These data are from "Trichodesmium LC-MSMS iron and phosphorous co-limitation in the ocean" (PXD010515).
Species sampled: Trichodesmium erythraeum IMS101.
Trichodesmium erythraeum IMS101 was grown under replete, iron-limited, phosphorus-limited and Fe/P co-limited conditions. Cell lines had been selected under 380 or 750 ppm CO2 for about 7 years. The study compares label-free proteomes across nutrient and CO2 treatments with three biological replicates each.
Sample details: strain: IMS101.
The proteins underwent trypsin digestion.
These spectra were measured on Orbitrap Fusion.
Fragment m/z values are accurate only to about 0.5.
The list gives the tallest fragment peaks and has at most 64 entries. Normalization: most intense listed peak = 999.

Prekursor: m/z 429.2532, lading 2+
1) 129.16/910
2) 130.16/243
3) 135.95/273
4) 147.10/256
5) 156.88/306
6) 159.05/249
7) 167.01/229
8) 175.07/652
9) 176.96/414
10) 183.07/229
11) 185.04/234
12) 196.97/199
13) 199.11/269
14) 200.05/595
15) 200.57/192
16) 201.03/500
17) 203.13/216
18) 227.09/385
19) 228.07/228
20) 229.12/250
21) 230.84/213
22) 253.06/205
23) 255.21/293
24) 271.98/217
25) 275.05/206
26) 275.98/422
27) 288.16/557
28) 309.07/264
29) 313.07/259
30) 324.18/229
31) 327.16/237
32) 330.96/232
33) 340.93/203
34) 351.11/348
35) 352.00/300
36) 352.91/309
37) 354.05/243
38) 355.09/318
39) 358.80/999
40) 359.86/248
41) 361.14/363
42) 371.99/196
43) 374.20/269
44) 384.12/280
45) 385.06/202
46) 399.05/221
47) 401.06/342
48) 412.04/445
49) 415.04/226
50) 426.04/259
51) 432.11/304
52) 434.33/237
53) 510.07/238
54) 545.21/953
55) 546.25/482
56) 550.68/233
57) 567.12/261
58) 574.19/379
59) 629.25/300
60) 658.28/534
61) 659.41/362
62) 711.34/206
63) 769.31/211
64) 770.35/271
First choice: QLAIAWR
ID confidence: very likely, 90%
Next best: none
Modified residues: none; Formula: C40H64N12O9; Theoretical neutral mass: 856.4919 Da; Cleavages seen: 4 of 6; Stretches of unproven order: Q1-A3
Fragment annotation:
159.05: Imm-W
175.07: y1
313.07: b3
361.14: y2
426.04: b4
432.11: y3
545.21: y4